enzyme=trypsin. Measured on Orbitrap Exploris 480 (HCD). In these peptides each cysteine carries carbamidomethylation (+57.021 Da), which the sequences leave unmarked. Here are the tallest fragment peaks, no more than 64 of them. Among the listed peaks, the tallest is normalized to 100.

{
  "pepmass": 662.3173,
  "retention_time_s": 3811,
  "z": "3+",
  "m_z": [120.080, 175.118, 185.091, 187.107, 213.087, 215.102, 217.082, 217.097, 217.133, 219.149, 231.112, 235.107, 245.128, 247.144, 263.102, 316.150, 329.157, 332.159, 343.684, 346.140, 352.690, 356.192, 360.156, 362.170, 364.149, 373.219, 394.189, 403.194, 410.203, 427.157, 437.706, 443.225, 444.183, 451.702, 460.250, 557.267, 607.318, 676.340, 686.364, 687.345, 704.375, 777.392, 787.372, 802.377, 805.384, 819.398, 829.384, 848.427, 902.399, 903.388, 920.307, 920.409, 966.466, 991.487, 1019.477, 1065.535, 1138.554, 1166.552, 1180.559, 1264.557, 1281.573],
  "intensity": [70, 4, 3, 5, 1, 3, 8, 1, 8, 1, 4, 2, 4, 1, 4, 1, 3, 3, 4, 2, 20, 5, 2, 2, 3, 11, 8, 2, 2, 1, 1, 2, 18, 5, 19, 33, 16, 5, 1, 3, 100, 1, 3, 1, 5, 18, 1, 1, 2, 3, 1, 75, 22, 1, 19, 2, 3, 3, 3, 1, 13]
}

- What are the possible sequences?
  RGDDIFTDVFDPFSPTR
Reliability: 99%

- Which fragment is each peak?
  704.375 (y6), 920.409 (b8), 120.080 (imm F), 557.267 (b5), 966.466 (y8), 352.690 (y6^2+), 1019.477 (b9), 460.250 (y4), 444.183 (b4), 819.398 (y7), 607.318 (y5), 1281.573 (b11), 373.219 (y3), 394.189 (b7-18^2+), 217.133 (int. PF-28), 217.082 (int. TD), 805.384 (b7), 187.107 (int. DV-28), 356.192 (y3-17), 451.702 (b8-18^2+), 263.102 (int. FD), 245.128 (int. PF), 175.118 (y1), 343.684 (y6-18^2+), 787.372 (b7-18), 364.149 (int. FTD), 1180.559 (y10), 185.091 (int. SP), 332.159 (int. PFS), 687.345 (y6-17), 1166.552 (b10), 903.388 (b8-17), 329.157 (b3), 215.102 (int. DV), 1138.554 (a10), 403.194 (b7^2+), 346.140 (int. FTD-18), 902.399 (b8-18), 362.170 (int. DVF), 235.107 (int. FS), 410.203 (y7^2+), 1065.535 (y9), 443.225 (y4-17), 360.156 (int. FDP), 316.150 (int. TDV), 213.087 (int. DP), 686.364 (y6-18), 777.392 (a7), 427.157 (b4-17), 217.097 (int. FS-18), 247.144 (int. VF), 219.149 (int. VF-28), 991.487 (a9), 1264.557 (b11-17), 802.377 (y7-17)